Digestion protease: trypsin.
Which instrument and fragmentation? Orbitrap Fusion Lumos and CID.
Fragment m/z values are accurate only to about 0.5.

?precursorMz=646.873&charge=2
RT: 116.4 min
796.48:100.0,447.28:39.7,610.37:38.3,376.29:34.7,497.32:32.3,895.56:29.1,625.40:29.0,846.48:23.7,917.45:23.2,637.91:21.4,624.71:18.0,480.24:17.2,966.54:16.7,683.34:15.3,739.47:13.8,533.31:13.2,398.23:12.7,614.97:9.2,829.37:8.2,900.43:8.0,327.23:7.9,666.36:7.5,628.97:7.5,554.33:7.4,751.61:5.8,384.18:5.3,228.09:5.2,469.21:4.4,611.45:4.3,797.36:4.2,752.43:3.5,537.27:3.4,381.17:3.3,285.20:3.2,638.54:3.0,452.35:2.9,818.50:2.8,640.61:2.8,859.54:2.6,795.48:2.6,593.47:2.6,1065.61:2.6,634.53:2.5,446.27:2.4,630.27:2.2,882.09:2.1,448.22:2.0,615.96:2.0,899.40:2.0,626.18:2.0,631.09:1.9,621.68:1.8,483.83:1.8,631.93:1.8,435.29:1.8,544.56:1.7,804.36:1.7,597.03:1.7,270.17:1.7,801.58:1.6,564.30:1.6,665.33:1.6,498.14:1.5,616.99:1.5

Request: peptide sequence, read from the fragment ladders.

The precursor at m/z 646.873 with charge 2+ has a neutral mass of 1291.731 Da.

y series, reading in from the C-terminus, initial value water plus a proton (19.018):
y1 376.29: +357.27 = K(+229.16)
y2 447.28: +70.99 = A
y3 610.37: +163.09 = Y
y4 739.47: +129.10 = E
y5 796.48: +57.01 = G
y6 895.56: +99.08 = V
y7 966.54: +70.98 = A
y8 1065.61: +99.07 = V
Subtract the last y ion from the whole peptide (MH+): 227.13 = a gap that may be A + R, or L/I + N, or Q + V (this step gives no order)

Stepping through the b ions from the N-terminus, beginning from a proton (1.007):
b2 228.09: +227.08 = a gap that may be A + R, or L/I + N, or Q + V (this step gives no order)
b3 327.23: +99.14 = V
b4 398.23: +71.00 = A
b5 497.32: +99.09 = V
b6 554.33: +57.01 = G
b7 683.34: +129.01 = E
b8 846.48: +163.14 = Y
b9 917.45: +70.97 = A
Beyond the last b ion, up to the whole peptide (MH+, less water): 357.28 = K(+229.16)

The steps fix (227.08 Da)VAVGEYAK[TMT6plex], where a mass stands for residues that they leave open.

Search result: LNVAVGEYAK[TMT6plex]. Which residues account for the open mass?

LN weighs 227.127, for the gap of 227.08.
The peptide's calculated mass is 1291.734 Da.

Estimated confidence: near certain, 99%
Assignments: 228.09 [b2], 327.23 [b3], 376.29 [y1], 381.17 [b4-NH3], 398.23 [b4], 447.28 [y2], 480.24 [b5-NH3], 497.32 [b5], 498.14 [b5 iso1], 533.31 [y8++], 537.27 [b6-NH3], 554.33 [b6], 610.37 [y3], 611.45 [y3 iso1], 637.91 [precursor-H2O++], 665.33 [b7-H2O], 666.36 [b7-NH3], 683.34 [b7], 739.47 [y4], 796.48 [y5], 797.36 [y5 iso1], 818.50 [a8], 829.37 [b8-NH3], 846.48 [b8], 895.56 [y6], 900.43 [b9-NH3], 917.45 [b9], 966.54 [y7], 1065.61 [y8]